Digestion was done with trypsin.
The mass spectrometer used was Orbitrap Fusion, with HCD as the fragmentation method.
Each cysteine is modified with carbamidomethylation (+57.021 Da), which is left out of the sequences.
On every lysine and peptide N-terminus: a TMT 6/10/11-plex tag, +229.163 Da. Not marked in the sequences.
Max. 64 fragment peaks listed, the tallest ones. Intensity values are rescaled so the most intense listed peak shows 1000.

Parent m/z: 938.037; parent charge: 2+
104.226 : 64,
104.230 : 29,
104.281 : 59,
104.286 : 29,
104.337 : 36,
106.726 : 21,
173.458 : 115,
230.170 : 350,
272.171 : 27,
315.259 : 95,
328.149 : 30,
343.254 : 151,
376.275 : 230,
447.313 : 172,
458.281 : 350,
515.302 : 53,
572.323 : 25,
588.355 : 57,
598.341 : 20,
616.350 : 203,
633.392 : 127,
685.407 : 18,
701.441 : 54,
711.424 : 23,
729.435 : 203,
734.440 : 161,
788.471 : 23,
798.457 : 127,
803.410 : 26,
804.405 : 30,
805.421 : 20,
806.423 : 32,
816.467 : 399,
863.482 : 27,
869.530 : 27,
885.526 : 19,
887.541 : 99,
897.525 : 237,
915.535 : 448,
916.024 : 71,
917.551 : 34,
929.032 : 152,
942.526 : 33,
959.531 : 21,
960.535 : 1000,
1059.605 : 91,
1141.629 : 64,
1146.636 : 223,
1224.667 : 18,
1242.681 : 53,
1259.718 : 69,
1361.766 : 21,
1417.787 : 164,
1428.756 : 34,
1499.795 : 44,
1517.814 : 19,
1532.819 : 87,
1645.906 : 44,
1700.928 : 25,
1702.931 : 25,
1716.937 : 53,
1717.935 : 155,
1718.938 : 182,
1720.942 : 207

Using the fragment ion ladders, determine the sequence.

The precursor at m/z 938.037 with charge 2+ has a neutral mass of 1874.059 Da.

Take water plus a proton (19.018) as the start and read the y series from the C-terminus:
y1 376.275: +357.257 = K(+229.16)
y2 447.313: +71.038 = A
y3 633.392: +186.079 = W
y4 734.440: +101.048 = T
y5 863.482: +129.042 = E
y6 960.535: +97.053 = P
y7 1059.605: +99.070 = V
y8 1146.636: +87.031 = S
y9 1259.718: +113.082 = L/I
y11 1417.787: +158.069 = a gap (could be A + S, or G + T, in either order)
y12 1532.819: +115.032 = D
Last y -> MH+ (whole peptide): 342.25 = L/I with the terminal +229.16

b series, reading in from the N-terminus, initial value a proton (1.007):
b1 343.254: +342.247 = L/I with the terminal +229.16
b2 458.281: +115.027 = D
b3 515.302: +57.021 = G
b4 616.350: +101.048 = T
b5 729.435: +113.085 = L/I
b6 816.467: +87.032 = S
b7 915.535: +99.068 = V
b9 1141.629: +226.094 = a gap (could be E + P, in either order)
b10 1242.681: +101.052 = T
b11 1428.756: +186.075 = W
b12 1499.795: +71.039 = A
Beyond the last b ion, up to the whole peptide (MH+, less water): 357.26 = K(+229.16)

The peptide IDGTISVPETWAK is the match, with a theoretical mass of 1874.056 Da. The mass differences alone cannot distinguish L from I.

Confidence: very high, 99%
Interpreted peaks: intact tag (230.170); a(1) (315.259); int(PET) (328.149); b(1) (343.254); y(1) (376.275); y(2) (447.313); b(2) (458.281); b(3) (515.302); a(4) (588.355); b(4)-H2O (598.341); b(4) (616.350); y(3) (633.392); a(5) (701.441); b(5)-H2O (711.424); b(5) (729.435); y(4) (734.440); a(6) (788.471); b(6)-H2O (798.457); b(6) (816.467); y(5) (863.482); a(7) (887.541); b(7)-H2O (897.525); b(7) (915.535); p-H2O²⁺ (929.032); y(6)-H2O (942.526); y(6) (960.535); y(7) (1059.605); b(9) (1141.629); y(8) (1146.636); b(10)-H2O (1224.667); b(10) (1242.681); y(9) (1259.718); y(11) (1417.787); b(11) (1428.756); b(12) (1499.795); y(12) (1532.819)